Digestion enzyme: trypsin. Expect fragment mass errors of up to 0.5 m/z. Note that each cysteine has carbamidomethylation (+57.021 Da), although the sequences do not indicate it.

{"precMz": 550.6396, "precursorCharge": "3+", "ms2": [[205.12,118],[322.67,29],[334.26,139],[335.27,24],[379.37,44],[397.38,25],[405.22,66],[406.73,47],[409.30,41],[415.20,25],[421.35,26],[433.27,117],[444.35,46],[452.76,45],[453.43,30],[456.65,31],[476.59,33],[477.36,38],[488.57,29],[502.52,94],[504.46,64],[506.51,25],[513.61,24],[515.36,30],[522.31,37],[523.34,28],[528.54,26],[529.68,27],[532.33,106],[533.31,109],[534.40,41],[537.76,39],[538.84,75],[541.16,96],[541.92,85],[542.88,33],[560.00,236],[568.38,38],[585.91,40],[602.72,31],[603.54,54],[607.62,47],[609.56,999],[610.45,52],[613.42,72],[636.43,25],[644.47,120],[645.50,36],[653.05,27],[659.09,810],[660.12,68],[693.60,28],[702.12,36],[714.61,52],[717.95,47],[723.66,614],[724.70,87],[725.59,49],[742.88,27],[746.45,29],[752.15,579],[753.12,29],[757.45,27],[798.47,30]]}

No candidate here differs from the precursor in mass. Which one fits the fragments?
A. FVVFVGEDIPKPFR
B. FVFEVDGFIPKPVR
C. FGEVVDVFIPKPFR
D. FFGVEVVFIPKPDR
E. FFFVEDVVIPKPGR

Answer: C (FGEVVDVFIPKPFR). For the b and y ions, the match counts are 8 for A, 3 for B, 16 for C, 3 for D and 4 for E.

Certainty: 0.99
Identified fragments: 205.12 (b2); 334.26 (b3); 433.27 (b4); 502.52 (y8^2); 532.33 (b5); 560.00 (y9^2); 609.56 (y10^2); 644.47 (y5); 645.50 (y5 M+1); 659.09 (y11^2); 723.66 (y12^2); 746.45 (b7); 752.15 (y13^2); 757.45 (y6)